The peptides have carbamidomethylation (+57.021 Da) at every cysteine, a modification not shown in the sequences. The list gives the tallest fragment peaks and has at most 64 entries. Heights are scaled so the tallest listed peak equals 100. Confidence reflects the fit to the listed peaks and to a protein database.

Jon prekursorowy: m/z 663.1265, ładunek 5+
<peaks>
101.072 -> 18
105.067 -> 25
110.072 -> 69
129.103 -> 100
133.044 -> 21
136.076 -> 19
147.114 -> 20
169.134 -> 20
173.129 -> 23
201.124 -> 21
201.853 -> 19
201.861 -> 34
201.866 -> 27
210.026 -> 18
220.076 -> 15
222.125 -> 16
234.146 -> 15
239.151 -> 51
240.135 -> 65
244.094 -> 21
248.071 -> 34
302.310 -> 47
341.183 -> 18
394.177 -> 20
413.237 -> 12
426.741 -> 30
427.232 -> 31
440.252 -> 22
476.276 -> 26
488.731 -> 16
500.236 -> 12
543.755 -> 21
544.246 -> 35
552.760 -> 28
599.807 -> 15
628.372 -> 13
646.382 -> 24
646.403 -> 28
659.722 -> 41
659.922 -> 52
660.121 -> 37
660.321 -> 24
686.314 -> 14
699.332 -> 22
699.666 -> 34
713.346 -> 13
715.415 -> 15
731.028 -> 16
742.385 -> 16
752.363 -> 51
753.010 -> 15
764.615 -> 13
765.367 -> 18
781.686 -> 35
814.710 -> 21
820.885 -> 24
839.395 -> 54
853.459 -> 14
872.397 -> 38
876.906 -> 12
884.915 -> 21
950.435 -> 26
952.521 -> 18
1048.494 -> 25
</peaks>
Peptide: QKTVLYHVSCPVMQAGRHDQHSGSTICSK
P(correct): 90%
Monoisotopic mass: 3310.5758 Da
Error: +6.1 ppm
Explained intensity: 74%
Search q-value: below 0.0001
Organism: Bos taurus
Ion assignments: 101.072: a(1) | 110.072: imm H | 129.103: y(1)-H2O | 133.044: imm C(cam) | 136.076: imm Y | 147.114: y(1) | 173.129: int TV-CO | 201.124: int TV | 220.076: int SC-CO | 234.146: y(2) | 239.151: b(2)-H2O | 240.135: b(2)-NH3 | 244.094: int DQ | 248.071: int SC | 341.183: b(3)-NH3 | 394.177: y(3) | 426.741: b(7)-H2O 2+ | 427.232: b(7)-NH3 2+ | 440.252: b(4)-NH3 | 476.276: b(8)-H2O 2+ | 488.731: y(9) 2+ | 543.755: y(10)-H2O 2+ | 544.246: y(10)-NH3 2+ | 552.760: y(10) 2+ | 599.807: b(10)-H2O 2+ | 659.722: prec-NH3 5+ | 659.922: prec-NH3 5+ isotope | 660.121: prec-NH3 5+ 2nd isotope | 660.321: prec-NH3 5+ 3rd isotope | 699.332: y(19) 3+ | 699.666: y(19) 3+ isotope | 715.415: b(6)-H2O | 752.363: y(7) | 781.686: y(21) 3+ | 814.710: y(22) 3+ | 820.885: y(15) 2+ | 839.395: y(8) | 853.459: b(7)-NH3 | 884.915: y(16) 2+ | 950.435: y(17) 2+ | 952.521: b(8)-NH3 | 1048.494: y(19) 2+

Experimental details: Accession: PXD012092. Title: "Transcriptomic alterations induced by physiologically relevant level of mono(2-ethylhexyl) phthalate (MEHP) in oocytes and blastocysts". Sample source (organism): Bos taurus. Conditions of this sample: material: in vitro matured oocytes (pool of 200). Digestion of the proteins employed trypsin. Instrument of acquisition: Q Exactive.